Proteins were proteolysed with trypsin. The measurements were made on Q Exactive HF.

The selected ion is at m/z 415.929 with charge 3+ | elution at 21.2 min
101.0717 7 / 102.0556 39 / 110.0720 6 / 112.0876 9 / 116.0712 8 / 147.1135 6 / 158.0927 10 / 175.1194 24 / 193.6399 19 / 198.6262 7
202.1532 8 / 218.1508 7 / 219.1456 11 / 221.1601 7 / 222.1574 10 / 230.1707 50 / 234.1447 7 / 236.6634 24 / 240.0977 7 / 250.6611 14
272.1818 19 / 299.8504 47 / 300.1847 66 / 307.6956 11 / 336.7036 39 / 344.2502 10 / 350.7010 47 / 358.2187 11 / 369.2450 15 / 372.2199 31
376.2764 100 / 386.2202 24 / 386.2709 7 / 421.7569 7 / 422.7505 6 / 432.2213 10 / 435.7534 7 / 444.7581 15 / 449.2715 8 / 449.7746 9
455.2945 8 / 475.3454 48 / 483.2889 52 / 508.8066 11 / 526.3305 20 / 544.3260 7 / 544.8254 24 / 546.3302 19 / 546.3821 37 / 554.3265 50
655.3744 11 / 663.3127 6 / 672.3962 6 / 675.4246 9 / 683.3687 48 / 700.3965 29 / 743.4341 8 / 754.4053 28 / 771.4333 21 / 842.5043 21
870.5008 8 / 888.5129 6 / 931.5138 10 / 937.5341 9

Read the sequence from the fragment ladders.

From precursor m/z 415.929 and charge 3+, the neutral mass comes to 1244.765 Da.

From a start of water plus a proton (19.018), the y ions read from the C-terminal end:
y1 376.2764: +357.2586 = K(+229.16)
y2 475.3454: +99.0690 = V
y3 546.3821: +71.0367 = A
y4 675.4246: +129.0425 = E
Last y ion to whole peptide (MH+): 570.35 = a gap, not read here

Start at 1.007 (a proton) and follow the b series from the N-terminus:
b1 386.2709: +385.2636 = R with the terminal +229.16
b? 700.3965: +314.1256 = a gap that may be Q + W (this step gives no order)
b? 771.4333: +71.0368 = A
b? 870.5008: +99.0675 = V
Gap from the last b ion to MH+ - H2O: 357.26 = K(+229.16)

The complement of y 675.4246 lies 185.08 from b 386.2709: a gap that may be A + N, or G + Q (this step gives no order)

Combined: (+229.16)-R<185.08>EAVK(+229.16). These steps give only the mass of each gap.

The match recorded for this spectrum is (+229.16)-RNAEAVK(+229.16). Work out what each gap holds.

NA weighs 185.080, for the gap of 185.08.
Peptide mass: 1244.761 Da (calculated).

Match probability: 0.99
Peak labels: y1 = 376.2764, y2 = 475.3454, y3 = 546.3821, y4 = 675.4246, b1 = 386.2709, b1(2+) = 193.6399, b2(2+) = 250.6611, b4 = 700.3965, b4(2+) = 350.7010, b5 = 771.4333, b5(2+) = 386.2202, b6 = 870.5008, b6(2+) = 435.7534, b2-NH3 = 483.2889, b3-NH3 = 554.3265, b4-NH3 = 683.3687, b5-NH3 = 754.4053, a4 = 672.3962, a5 = 743.4341, a6 = 842.5043, immonium E = 102.0556, immonium R-NH3 = 112.0876, cleaved tag = 230.1707